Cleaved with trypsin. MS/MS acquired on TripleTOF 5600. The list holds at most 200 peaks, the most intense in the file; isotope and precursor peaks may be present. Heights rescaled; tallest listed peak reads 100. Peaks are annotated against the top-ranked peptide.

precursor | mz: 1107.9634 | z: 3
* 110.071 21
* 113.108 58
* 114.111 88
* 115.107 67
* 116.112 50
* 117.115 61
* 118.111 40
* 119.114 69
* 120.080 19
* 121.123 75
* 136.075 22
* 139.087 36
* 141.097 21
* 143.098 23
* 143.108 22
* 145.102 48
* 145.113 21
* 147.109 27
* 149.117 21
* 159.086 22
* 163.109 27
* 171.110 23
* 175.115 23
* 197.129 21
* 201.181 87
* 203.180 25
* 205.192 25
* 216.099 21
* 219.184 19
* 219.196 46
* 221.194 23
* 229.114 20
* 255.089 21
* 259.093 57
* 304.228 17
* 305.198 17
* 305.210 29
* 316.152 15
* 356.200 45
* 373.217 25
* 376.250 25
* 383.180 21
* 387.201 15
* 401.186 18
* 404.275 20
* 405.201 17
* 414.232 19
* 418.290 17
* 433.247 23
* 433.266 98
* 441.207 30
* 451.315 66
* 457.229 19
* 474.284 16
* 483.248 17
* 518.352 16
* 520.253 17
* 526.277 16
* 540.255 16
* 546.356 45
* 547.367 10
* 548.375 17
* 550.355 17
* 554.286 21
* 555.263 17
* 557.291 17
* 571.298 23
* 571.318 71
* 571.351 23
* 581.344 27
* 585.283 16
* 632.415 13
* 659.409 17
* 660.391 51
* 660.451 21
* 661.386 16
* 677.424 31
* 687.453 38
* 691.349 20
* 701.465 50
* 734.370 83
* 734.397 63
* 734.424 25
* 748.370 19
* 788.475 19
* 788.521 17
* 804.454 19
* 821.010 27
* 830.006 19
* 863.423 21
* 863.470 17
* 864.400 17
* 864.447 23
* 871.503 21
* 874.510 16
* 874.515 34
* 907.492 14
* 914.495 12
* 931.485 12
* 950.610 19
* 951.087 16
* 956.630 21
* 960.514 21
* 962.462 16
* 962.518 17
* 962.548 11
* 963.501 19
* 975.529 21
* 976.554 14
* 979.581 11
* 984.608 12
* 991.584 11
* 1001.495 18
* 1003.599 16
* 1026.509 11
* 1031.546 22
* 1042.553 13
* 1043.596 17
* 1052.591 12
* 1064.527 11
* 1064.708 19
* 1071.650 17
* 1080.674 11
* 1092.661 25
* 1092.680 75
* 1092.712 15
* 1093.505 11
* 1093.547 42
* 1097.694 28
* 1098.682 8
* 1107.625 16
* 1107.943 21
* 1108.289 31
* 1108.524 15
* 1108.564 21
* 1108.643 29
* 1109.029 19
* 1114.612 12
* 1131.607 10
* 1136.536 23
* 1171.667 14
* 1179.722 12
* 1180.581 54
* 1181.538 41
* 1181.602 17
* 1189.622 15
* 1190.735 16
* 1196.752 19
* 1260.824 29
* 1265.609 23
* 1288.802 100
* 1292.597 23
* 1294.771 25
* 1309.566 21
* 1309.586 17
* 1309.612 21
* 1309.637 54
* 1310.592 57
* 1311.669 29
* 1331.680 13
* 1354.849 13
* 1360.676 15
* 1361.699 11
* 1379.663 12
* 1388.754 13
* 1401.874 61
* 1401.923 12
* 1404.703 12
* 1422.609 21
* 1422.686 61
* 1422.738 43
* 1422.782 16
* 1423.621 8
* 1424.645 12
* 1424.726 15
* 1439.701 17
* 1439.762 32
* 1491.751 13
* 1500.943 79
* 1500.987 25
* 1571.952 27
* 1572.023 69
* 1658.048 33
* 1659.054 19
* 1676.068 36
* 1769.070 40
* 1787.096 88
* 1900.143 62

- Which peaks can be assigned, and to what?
  373.217 y3, 571.318 y5, 734.370 y6, 863.423 y7, 1093.547 y9, 1180.581 y10, 1309.612 y11, 1422.686 y12, 1388.754 y22++, 433.266 b1, 546.356 b2, 660.391 b3, 1092.680 b4, 1288.802 b6, 1401.923 b7, 701.465 b7++, 1500.987 b8, 1572.023 b9, 830.006 b10++, 1787.096 b11, 1900.143 b12, 950.610 b12++, 1071.650 b14++, 1294.771 b18++, 356.200 y3-NH3, 554.286 y5-NH3, 1292.597 y11-NH3, 1404.703 y12-H2O, 821.010 b10-H2O++, 1769.070 b11-H2O, 1171.667 b16-H2O++, 518.352 a2, 1064.708 a4, 1260.824 a6, 136.075 Imm-Y, 305.210 cleaved tag, 113.108 tag reporter, 114.111 tag reporter, 115.107 tag reporter, 116.112 tag reporter, 117.115 tag reporter, 118.111 tag reporter, 119.114 tag reporter, 121.123 tag reporter

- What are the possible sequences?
  (itraq8)-QLNK(itraq8)PVIVASQLLESMVEYPTPTR, 99%